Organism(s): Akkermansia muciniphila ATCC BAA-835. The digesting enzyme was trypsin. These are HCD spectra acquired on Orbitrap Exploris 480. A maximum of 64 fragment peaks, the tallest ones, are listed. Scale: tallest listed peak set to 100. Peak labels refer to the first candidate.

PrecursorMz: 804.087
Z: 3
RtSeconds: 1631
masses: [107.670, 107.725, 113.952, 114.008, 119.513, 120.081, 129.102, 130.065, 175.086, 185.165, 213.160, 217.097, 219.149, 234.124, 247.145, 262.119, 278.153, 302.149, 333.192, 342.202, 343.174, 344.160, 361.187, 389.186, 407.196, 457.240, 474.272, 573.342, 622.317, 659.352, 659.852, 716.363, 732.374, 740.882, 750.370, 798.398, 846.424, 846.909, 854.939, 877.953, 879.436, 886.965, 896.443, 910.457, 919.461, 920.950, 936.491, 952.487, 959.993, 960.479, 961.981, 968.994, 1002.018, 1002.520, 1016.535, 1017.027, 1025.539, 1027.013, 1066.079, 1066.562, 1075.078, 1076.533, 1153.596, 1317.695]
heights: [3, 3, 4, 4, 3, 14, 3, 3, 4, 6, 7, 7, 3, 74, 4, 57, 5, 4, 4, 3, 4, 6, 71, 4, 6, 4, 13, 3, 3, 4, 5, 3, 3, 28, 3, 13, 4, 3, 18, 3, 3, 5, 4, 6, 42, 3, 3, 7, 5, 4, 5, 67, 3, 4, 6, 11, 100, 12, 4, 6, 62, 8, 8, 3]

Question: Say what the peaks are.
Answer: [(278.153, "y2"), (407.196, "y3"), (622.317, "y5"), (1317.695, "y11"), (659.352, "y11(2+)"), (740.882, "y12(2+)"), (798.398, "y13(2+)"), (854.939, "y14(2+)"), (919.461, "y15(2+)"), (968.994, "y16(2+)"), (1025.539, "y17(2+)"), (1075.078, "y18(2+)"), (262.119, "b2"), (361.187, "b3"), (474.272, "b4"), (573.342, "b5"), (129.102, "y1-18"), (389.186, "y3-18"), (732.374, "y6-18"), (846.424, "y14-17(2+)"), (910.457, "y15-18(2+)"), (959.993, "y16-18(2+)"), (960.479, "y16-17(2+)"), (1016.535, "y17-18(2+)"), (1017.027, "y17-17(2+)"), (1066.562, "y18-17(2+)"), (343.174, "b3-18"), (344.160, "b3-17"), (457.240, "b4-17"), (1076.533, "b9-17"), (234.124, "a2"), (333.192, "a3"), (185.165, "int(VL-28)"), (213.160, "int(VL)"), (219.149, "int(FV-28)"), (247.145, "int(FV)"), (342.202, "int(LVE)"), (120.081, "immonium F"), (659.852, "y11(2+) iso1")]

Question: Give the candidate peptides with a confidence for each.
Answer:
1) NFVLVELDYPRGKEQSKEMK | 0.99

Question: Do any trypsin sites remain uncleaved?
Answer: Count: 3. Location: after R11, K13 and K17.